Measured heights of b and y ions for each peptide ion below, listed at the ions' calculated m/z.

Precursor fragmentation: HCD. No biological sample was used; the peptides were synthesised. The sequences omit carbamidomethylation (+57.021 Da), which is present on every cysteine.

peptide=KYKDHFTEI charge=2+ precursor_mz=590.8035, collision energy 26
261.145 : 8.7 "y(2)"
292.166 : 10.3 "b(2)"
362.192 : 9.9 "y(3)"
410.211 : 7.0 "b(6)²⁺"
460.735 : 18.9 "b(7)²⁺"
509.261 : 5.1 "y(4)"
525.256 : 100.0 "b(8)²⁺"
535.287 : 8.1 "b(4)"
646.320 : 10.2 "y(5)"
672.346 : 12.4 "b(5)"
819.415 : 20.9 "b(6)"
889.441 : 15.3 "y(7)"
920.462 : 21.3 "b(7)"
1049.505 : 5.6 "b(8)"
1052.505 : 35.0 "y(8)"

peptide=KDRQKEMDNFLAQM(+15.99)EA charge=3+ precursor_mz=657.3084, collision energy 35
219.098 : 10.3 "y(2)"
244.129 : 7.4 "b(2)"
328.696 : 3.6 "b(5)²⁺"
366.133 : 27.1 "y(3)"
393.217 : 5.9 "b(6)²⁺"
400.230 : 8.2 "b(3)"
458.737 : 9.2 "b(7)²⁺"
494.192 : 2.2 "y(4)"
516.251 : 17.6 "b(8)²⁺"
528.289 : 6.7 "b(4)"
573.272 : 22.3 "b(9)²⁺"
646.806 : 100.0 "b(10)²⁺"
656.384 : 6.4 "b(5)"
703.348 : 68.0 "b(11)²⁺"
738.867 : 68.4 "b(12)²⁺"
785.426 : 7.6 "b(6)"
802.896 : 45.7 "b(13)²⁺"
876.414 : 6.1 "b(14)²⁺"
916.467 : 3.0 "b(7)"
1031.494 : 5.8 "b(8)"
1145.537 : 2.8 "b(9)"

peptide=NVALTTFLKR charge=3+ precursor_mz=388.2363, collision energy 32
175.119 : 35.7 "y(1)"
208.653 : 5.6 "y(3)²⁺"
214.119 : 15.1 "b(2)"
282.187 : 14.5 "y(4)²⁺"
285.156 : 2.5 "b(3)"
303.214 : 28.0 "y(2)"
332.711 : 25.5 "y(5)²⁺"
383.235 : 42.2 "y(6)²⁺"
416.298 : 48.9 "y(3)"
439.777 : 15.0 "y(7)²⁺"
475.295 : 8.5 "y(8)²⁺"
563.366 : 59.2 "y(4)"
664.414 : 59.3 "y(5)"
765.462 : 100.0 "y(6)"
878.546 : 8.0 "y(7)"
949.583 : 0.9 "y(8)"

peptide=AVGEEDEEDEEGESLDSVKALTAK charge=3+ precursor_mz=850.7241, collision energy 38
147.113 : 61.4 "y(1)"
171.113 : 100.0 "b(2)"
218.150 : 54.1 "y(2)"
228.134 : 57.3 "b(3)"
319.198 : 90.5 "y(3)"
357.177 : 11.4 "b(4)"
432.282 : 43.1 "y(4)"
466.774 : 10.8 "y(9)²⁺"
503.319 : 76.0 "y(5)"
523.316 : 7.9 "y(10)²⁺"
566.832 : 17.3 "y(11)²⁺"
631.414 : 78.5 "y(6)"
659.864 : 13.4 "y(13)²⁺"
724.386 : 9.9 "y(14)²⁺"
730.482 : 18.4 "y(7)"
788.907 : 7.9 "y(15)²⁺"
817.514 : 48.9 "y(8)"
846.420 : 8.8 "y(16)²⁺"
932.541 : 61.2 "y(9)"
1045.625 : 24.0 "y(10)"
1132.657 : 48.0 "y(11)"
1261.700 : 8.8 "y(12)"
1318.721 : 46.1 "y(13)"
1447.764 : 10.3 "y(14)"
1576.807 : 9.9 "y(15)"